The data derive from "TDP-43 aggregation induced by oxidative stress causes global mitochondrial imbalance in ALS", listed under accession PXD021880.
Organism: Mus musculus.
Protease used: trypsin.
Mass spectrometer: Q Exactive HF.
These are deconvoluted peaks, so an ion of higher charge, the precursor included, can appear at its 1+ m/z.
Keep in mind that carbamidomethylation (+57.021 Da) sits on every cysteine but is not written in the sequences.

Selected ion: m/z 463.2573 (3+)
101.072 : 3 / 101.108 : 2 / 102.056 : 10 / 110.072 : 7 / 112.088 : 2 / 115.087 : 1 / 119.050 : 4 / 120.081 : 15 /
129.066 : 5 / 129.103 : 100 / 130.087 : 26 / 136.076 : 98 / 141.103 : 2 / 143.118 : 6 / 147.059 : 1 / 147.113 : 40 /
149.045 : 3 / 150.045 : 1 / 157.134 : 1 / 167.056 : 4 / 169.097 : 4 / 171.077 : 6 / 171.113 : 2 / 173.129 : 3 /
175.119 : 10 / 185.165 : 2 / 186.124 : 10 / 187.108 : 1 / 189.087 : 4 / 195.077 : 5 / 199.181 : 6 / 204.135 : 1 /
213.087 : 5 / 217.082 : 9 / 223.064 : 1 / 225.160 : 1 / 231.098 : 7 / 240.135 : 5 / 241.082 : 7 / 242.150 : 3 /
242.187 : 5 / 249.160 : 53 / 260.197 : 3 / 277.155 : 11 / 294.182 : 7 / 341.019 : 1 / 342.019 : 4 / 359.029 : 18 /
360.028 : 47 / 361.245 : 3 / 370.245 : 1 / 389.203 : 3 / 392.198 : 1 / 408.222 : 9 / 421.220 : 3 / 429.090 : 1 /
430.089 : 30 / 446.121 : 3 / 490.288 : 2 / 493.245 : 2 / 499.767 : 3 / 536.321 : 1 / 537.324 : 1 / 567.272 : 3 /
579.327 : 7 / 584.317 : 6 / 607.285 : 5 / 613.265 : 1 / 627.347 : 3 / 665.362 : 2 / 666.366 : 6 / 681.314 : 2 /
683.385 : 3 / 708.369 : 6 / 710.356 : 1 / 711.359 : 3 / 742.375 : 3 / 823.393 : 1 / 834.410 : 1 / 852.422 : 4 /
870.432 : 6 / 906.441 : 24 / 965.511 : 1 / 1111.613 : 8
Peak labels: 147.11 [y1+ +K], 260.20 [y2+ +L], 361.25 [y3+ +T], 490.29 [y4+ +E], 627.35 [y5+ +H], 742.38 [y6+ +D], 870.43 [y7+ +Q], 499.77 [y8++ +K], 1111.61 [y9+ +L], 277.16 [b2+ +YI], 129.10 [y1-H2O+], 130.09 [y1-NH3+], 242.19 [y2-H2O+], 852.42 [y7-H2O+], 249.16 [a2+], 370.25 [LKQ internal], 101.07 [immonium Q], 101.11 [immonium K], 102.06 [immonium E], 110.07 [immonium H], 136.08 [immonium Y]
Assignment: YILKQDHETLK
Match confidence: almost certain, 99%
Mods: none; Chemical formula: C63H102N16O19; Monoisotopic mass: 1386.7507 Da; Mass error: -0.5 ppm; Share of listed intensity explained: 53%; Bond coverage: 9 of 10; Residues the ladder does not order: Y1-I2